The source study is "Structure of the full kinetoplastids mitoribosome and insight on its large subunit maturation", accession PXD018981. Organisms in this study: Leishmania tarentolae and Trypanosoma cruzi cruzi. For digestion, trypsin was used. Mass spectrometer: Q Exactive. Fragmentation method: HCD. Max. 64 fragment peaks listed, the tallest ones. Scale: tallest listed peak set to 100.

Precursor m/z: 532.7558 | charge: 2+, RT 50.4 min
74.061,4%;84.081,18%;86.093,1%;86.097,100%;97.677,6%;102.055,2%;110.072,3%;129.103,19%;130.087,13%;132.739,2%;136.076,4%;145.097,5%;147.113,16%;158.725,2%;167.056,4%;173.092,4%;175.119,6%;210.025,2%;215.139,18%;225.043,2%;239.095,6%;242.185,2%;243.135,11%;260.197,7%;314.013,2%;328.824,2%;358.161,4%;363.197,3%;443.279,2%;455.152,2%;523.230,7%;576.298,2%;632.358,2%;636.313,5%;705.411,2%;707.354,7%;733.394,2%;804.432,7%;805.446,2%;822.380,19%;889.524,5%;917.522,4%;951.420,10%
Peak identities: 175.119 -> y1; 363.197 -> y3; 523.230 -> y4; 636.313 -> y5; 707.354 -> y6; 822.380 -> y7; 951.420 -> y8; 243.135 -> b2; 358.161 -> b3; 215.139 -> a2; 74.061 -> imm T; 86.097 -> imm L/I; 102.055 -> imm E
Candidate: IEDALC(cam)STR (very high)
Theoretical neutral mass: 1063.4968 Da; Precursor mass error: +0.2 ppm; Explained intensity: 57%; Bond coverage: 7 of 8; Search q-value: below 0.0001; Source protein: Chaperonin HSP60, mitochondrial (G9HQ60); Residues: 406-414; Observed mass: 1063.497 Da; Order taken from the database: S7-T8